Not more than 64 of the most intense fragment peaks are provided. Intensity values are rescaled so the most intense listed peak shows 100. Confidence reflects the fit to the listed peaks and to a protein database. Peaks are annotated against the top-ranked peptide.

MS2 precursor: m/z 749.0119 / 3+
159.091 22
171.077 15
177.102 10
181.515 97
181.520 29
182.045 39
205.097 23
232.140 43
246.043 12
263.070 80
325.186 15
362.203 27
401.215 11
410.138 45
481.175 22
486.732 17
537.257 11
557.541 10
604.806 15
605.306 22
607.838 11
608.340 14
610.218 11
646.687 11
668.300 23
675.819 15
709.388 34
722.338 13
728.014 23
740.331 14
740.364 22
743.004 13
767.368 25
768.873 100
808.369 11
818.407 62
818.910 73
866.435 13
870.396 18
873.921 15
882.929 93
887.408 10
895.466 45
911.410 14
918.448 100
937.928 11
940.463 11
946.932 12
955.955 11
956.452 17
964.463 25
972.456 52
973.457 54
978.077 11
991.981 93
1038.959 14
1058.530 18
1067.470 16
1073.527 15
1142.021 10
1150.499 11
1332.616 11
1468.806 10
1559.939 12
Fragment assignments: 232.140 y2 +GR | 668.300 y6 | 767.368 y7 +V | 866.435 y8 +V | 604.806 y11 2+ +RAD | 740.364 y14 2+ +GVD | 768.873 y15 2+ +G | 818.407 y16 2+ +V | 882.929 y17 2+ +E | 918.448 y18 2+ +A | 991.981 y19 2+ +F | 263.070 b2 +DM(+15.99) | 410.138 b3 +F | 481.175 b4 +A | 610.218 b5 +E | 873.921 y17-H2O 2+ | 743.004 parent-H2O 3+ | 818.910 y16 2+ M+1
Proposed sequence: DM(+15.99)FAEVGGVDRADVVTGYDGR - 99%
PTMs: oxidation on M2; Chemical formula: C94H145N27O35S; Calculated monoisotopic mass: 2244.0117 Da; Matched intensity: 48%; Bond coverage: 11 of 20; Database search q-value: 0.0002; Protein match: Gbp1p (GBP1, Q39568); Species: Chlamydomonas reinhardtii; Observed mass: 2244.014 Da; Order taken from the database: D1-M2, G8-D10, R11-D13, T16-D19, G20-R21
Further peaks fit a co-eluting peptide: GFLPKGEQTDNYWTFVAGSK (3+, m/z 749.03): 205.097 b2 | 362.203 y4 | 608.340 y6 | 709.388 y7 | 895.466 y8 | 1058.530 y9 | 1073.527 b10

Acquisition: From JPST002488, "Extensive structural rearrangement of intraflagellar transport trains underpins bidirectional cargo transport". Organism: Chlamydomonas reinhardtii. The sample: strain: CC-4422 (dhc1b-3, mt+); genotype: dhc1b-3 temperature-sensitive dynein-2 heavy chain mutant; material: cilia; treatment: 34 °C for 10 hours, in situ DSSO cross-linking; medium: Tris-acetate-phosphate (TAP); extract: DSSO cross-linked peptides, size exclusion chromatography fraction; fraction: SEC C4. The digest was prepared with trypsin. Spectra from Orbitrap Eclipse.